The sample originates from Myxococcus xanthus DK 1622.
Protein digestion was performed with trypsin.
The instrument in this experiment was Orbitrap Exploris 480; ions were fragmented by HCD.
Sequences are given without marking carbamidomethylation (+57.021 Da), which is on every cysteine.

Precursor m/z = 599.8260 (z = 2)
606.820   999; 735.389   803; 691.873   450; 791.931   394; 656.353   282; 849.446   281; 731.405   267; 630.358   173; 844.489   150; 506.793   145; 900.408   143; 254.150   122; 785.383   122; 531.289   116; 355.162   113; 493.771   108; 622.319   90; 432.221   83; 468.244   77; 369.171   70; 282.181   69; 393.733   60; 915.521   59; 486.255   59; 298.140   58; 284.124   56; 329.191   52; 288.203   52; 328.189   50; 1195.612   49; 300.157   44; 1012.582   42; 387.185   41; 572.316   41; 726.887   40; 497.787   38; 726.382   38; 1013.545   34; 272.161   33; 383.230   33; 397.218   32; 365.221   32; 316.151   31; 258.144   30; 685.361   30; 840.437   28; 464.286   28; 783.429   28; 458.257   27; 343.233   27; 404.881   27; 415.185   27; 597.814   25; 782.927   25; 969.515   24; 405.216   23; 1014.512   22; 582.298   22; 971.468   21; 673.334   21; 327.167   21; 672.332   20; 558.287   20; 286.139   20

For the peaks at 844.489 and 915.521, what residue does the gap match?
Here the gap is 71.032, a match for alanine (A) with its residue mass of 71.037.

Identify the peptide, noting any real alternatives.
1. ADPALTVVGEAR, 0.99

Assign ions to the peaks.
282.181 is internal-PAL, 284.124 is b3, 286.139 is internal-VGE, 327.167 is a4, 355.162 is b4, 383.230 is internal-PALT, 432.221 is y4, 468.244 is b5, 497.787 is y10-H2O 2+, 506.793 is y10 2+, 531.289 is y5, 630.358 is y6, 731.405 is y7, 844.489 is y8, 915.521 is y9, 1012.582 is y10
Probably mixed in: ADIDYGFAEAK/2 at m/z 600.28, with 300.157 is b3, 415.185 is b4, 622.319 is y6, 785.383 is y7, 900.408 is y8